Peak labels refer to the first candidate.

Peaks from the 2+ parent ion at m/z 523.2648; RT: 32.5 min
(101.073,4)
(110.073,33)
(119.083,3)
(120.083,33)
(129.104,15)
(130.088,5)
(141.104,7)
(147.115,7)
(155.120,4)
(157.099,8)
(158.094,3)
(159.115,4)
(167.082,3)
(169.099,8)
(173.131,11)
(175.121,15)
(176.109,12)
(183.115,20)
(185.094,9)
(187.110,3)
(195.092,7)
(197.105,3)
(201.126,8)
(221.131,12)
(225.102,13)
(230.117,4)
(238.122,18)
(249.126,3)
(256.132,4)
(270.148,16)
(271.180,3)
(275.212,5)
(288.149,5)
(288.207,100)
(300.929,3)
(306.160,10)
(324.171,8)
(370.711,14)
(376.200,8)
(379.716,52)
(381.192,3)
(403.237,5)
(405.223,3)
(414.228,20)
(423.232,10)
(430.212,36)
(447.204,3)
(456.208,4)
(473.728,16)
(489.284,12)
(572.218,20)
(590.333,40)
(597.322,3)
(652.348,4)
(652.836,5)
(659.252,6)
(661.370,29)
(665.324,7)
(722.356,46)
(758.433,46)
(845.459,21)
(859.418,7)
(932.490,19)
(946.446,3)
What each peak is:
- H immonium, 110.073
- F immonium, 120.083
- y1-NH3, 158.094
- a2, 159.115
- b2-H2O, 169.099
- y1, 175.121
- b2, 187.110
- y2-NH3, 271.180
- y2, 288.207
- b3-H2O, 306.160
- b3, 324.171
- b4, 381.192
- y3, 403.237
- y7 2+, 430.212
- y8 2+, 473.728
- y6, 722.356
- y7, 859.418
- y8, 946.446
Interpretation: VSHGFDDIR
Est. probability: 0.99
Mods: none
Calculated monoisotopic mass: 1044.4989 Da
Intensity explained: 38%
Bond coverage: 7 of 8
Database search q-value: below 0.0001
Neutral mass: 1044.515 Da
Order taken from the database: F5-D6
Another precursor seems to contribute: LSSPATLNSR, charge 2, m/z 523.29; its peaks: b2 201.126, y3 376.200, y4 489.284, y5 590.333, y6 661.370, y8 845.459, y9 932.490

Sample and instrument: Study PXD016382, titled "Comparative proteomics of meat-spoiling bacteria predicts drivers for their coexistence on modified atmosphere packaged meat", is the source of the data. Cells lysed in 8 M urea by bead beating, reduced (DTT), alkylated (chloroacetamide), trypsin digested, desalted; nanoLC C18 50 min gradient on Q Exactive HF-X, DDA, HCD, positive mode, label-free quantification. Sample details: material: bacterial cells; medium: meat simulation medium; time: exponential growth phase. The enzyme used for digestion was trypsin. The spectra come from Q Exactive HF-X, and fragmentation was by HCD.